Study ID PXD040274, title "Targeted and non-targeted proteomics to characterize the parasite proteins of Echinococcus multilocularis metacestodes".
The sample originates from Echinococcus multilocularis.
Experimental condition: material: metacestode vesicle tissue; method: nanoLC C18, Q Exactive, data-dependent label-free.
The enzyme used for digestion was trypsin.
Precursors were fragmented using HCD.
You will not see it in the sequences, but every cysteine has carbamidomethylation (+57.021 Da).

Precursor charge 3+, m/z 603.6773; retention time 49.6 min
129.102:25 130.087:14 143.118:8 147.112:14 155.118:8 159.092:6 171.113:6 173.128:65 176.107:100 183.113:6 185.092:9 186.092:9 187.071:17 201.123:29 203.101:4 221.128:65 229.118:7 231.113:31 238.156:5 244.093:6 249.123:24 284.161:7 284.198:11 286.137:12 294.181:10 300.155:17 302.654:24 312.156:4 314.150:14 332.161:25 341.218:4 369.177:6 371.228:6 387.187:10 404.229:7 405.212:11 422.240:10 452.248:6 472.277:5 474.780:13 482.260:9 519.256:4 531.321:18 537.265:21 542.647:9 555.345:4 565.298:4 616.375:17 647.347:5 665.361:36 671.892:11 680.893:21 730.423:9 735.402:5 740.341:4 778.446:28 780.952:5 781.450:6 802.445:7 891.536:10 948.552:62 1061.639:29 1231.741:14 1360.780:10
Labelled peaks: 147.112 = y1, 294.181 = y2, 422.240 = y3, 537.265 = y4, 665.361 = y5, 778.446 = y6, 891.536 = y7, 948.552 = y8, 474.780 = y8^2+, 1061.639 = y9, 531.321 = y9^2+, 1231.741 = y11, 616.375 = y11^2+, 1360.780 = y12, 680.893 = y12^2+, 730.423 = y13^2+, 780.952 = y14^2+, 249.123 = b2, 129.102 = y1-H2O, 130.087 = y1-NH3, 404.229 = y3-H2O, 405.212 = y3-NH3, 519.256 = y4-H2O, 647.347 = y5-H2O, 671.892 = y12-H2O^2+, 231.113 = b2-H2O, 332.161 = b3-H2O, 221.128 = a2, 143.118 = internal GL-CO, 171.113 = internal GL, 173.128 = internal TV-CO, 183.113 = internal TV-H2O, 185.092 = internal TT-H2O, 187.071 = internal EG, 201.123 = internal TV, 203.101 = internal TT, 229.118 = internal VE, 244.093 = internal DQ, 284.198 = internal GLL, 286.137 = internal VEG, 300.155 = internal EGL, 341.218 = internal GLLG, 387.187 = internal TVEG, 781.450 = y14^2+ isotope
Possible identities:
- FTTVEGLLGLIKDQFK (high, 99%)
Mods: none | Elemental formula: C85H137N19O24 | Matched intensity: 76% | Source protein: Zinc finger protein ZPR1 (EmuJ_001174200, A0A068XU65) | Protein positions: 331-346 | Neutral mass: 1808.010 Da | Order not shown by the fragments: F1-T2, G6-L7